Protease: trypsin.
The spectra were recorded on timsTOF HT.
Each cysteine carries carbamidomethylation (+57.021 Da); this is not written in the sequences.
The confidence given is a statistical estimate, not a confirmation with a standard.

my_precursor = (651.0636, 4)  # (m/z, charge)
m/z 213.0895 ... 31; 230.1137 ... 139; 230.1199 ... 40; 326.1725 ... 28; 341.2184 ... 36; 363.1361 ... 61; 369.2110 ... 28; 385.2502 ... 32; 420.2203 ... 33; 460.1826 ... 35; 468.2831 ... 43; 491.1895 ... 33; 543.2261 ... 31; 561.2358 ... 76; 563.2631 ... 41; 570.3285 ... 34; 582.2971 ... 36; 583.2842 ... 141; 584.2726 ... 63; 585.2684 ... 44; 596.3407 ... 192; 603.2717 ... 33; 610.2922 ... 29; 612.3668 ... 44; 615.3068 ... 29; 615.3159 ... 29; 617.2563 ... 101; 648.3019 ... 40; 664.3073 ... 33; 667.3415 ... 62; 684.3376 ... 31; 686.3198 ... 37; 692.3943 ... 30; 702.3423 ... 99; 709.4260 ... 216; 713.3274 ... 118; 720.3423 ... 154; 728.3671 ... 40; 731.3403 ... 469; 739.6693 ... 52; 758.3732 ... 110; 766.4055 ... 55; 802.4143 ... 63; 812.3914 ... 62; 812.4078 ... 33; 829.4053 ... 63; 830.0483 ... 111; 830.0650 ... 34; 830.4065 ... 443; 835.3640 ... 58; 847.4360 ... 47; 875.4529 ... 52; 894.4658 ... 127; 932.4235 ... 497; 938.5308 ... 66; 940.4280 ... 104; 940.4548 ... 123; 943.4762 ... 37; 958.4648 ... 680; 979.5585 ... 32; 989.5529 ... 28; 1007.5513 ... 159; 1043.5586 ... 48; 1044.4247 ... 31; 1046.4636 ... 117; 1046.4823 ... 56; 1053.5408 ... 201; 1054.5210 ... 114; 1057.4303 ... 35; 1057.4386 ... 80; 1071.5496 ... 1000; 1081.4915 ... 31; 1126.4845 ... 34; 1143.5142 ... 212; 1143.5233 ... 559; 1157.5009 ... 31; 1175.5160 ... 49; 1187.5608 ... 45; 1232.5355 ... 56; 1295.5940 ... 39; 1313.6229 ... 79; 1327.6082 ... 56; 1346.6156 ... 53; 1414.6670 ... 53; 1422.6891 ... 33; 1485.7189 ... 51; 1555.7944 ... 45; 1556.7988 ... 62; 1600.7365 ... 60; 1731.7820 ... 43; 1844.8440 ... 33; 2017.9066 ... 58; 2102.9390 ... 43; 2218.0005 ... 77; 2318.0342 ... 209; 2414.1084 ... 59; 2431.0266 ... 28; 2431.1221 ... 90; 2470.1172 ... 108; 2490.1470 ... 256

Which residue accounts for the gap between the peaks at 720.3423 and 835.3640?
Spacing 115.0217 -> aspartate (D), residue mass 115.0269.

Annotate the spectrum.
- 230.11: internal-ATG
- 369.21: internal-TGLP
- 385.25: b4
- 420.22: y4
- 563.26: y10-H2O(2+)
- 583.28: y5
- 585.27: b11-H2O(2+)
- 648.30: y12-H2O(2+)
- 664.31: b13-H2O(2+)
- 702.34: y6-H2O
- 720.34: y6
- 739.67: y20(3+)
- 830.05: y23(3+)
- 835.36: y7
- 932.42: y8
- 1046.46: y9
- 1126.48: y10-NH3
- 1143.51: y10
- 1187.56: b11
- 1295.59: y12-H2O
- 1313.62: y12
- 1327.61: b13-H2O
- 1414.67: y13
- 1485.72: y14
- 1600.74: y15
- 1731.78: y16
- 2102.94: y19
- 2318.03: y21
- 2414.11: y22-NH3
- 2431.12: y22
- 2470.12: y23-H2O

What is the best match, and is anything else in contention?
LGLTNSHFMDATGLPNPDHYSSAR
Match confidence: 99%

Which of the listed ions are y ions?
y4, y5, y6, y7, y8, y9, y10, y12, y13, y14, y15, y16, y19, y20, y21, y22 and y23.

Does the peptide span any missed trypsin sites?
Count: 0.